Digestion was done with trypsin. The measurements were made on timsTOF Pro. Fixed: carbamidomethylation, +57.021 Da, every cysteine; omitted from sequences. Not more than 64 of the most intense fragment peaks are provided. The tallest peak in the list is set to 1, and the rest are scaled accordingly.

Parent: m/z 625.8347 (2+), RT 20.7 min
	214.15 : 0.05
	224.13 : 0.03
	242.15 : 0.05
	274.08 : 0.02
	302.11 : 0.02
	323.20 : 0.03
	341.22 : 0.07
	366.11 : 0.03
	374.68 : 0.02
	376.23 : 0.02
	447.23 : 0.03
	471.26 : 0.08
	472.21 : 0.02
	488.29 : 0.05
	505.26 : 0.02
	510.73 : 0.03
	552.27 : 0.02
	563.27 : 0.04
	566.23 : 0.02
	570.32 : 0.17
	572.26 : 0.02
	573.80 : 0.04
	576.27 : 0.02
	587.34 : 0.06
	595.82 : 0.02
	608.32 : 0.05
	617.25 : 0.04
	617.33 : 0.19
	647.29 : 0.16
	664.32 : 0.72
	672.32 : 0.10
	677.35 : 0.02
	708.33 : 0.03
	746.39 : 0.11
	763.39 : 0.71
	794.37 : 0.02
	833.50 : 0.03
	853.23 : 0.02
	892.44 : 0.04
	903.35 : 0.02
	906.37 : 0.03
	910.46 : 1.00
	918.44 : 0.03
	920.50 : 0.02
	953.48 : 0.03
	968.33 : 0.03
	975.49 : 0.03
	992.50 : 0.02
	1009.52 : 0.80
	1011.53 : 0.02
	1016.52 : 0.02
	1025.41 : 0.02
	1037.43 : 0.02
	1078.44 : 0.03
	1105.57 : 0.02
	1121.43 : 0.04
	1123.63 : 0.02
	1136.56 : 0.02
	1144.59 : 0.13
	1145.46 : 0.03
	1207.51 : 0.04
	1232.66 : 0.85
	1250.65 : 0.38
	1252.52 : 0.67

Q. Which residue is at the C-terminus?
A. The residue is lysine (K).

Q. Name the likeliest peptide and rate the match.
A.
  QLVFVTNNSTK | almost certain

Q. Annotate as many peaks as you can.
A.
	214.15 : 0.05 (a2+)
	224.13 : 0.03 (unknown)
	242.15 : 0.05 (b2+)
	274.08 : 0.02 (unknown)
	302.11 : 0.02 (unknown)
	323.20 : 0.03 (b3-H2O+)
	341.22 : 0.07 (b3+)
	366.11 : 0.03 (unknown)
	374.68 : 0.02 (unknown)
	376.23 : 0.02 (unknown)
	447.23 : 0.03 (unknown)
	471.26 : 0.08 (unknown)
	472.21 : 0.02 (unknown)
	488.29 : 0.05 (b4+)
	505.26 : 0.02 (y9++)
	510.73 : 0.03 (unknown)
	552.27 : 0.02 (unknown)
	563.27 : 0.04 (y5+)
	566.23 : 0.02 (unknown)
	570.32 : 0.17 (unknown)
	572.26 : 0.02 (unknown)
	573.80 : 0.04 (unknown)
	576.27 : 0.02 (unknown)
	587.34 : 0.06 (unknown)
	595.82 : 0.02 (unknown)
	608.32 : 0.05 (unknown)
	617.25 : 0.04 (unknown)
	617.33 : 0.19 (unknown)
	647.29 : 0.16 (unknown)
	664.32 : 0.72 (y6+)
	672.32 : 0.10 (unknown)
	677.35 : 0.02 (unknown)
	708.33 : 0.03 (unknown)
	746.39 : 0.11 (unknown)
	763.39 : 0.71 (y7+)
	794.37 : 0.02 (unknown)
	833.50 : 0.03 (unknown)
	853.23 : 0.02 (unknown)
	892.44 : 0.04 (unknown)
	903.35 : 0.02 (unknown)
	906.37 : 0.03 (unknown)
	910.46 : 1.00 (y8+)
	918.44 : 0.03 (unknown)
	920.50 : 0.02 (unknown)
	953.48 : 0.03 (unknown)
	968.33 : 0.03 (unknown)
	975.49 : 0.03 (unknown)
	992.50 : 0.02 (y9-NH3+)
	1009.52 : 0.80 (y9+)
	1011.53 : 0.02 (unknown)
	1016.52 : 0.02 (unknown)
	1025.41 : 0.02 (unknown)
	1037.43 : 0.02 (unknown)
	1078.44 : 0.03 (unknown)
	1105.57 : 0.02 (unknown)
	1121.43 : 0.04 (unknown)
	1123.63 : 0.02 (unknown)
	1136.56 : 0.02 (unknown)
	1144.59 : 0.13 (unknown)
	1145.46 : 0.03 (unknown)
	1207.51 : 0.04 (unknown)
	1232.66 : 0.85 (unknown)
	1250.65 : 0.38 (unknown)
	1252.52 : 0.67 (unknown)

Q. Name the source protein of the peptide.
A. 4-nitrophenylphosphatase (PDIGIT_LOCUS10885, A0A9W4UKQ0), residues 18 to 28.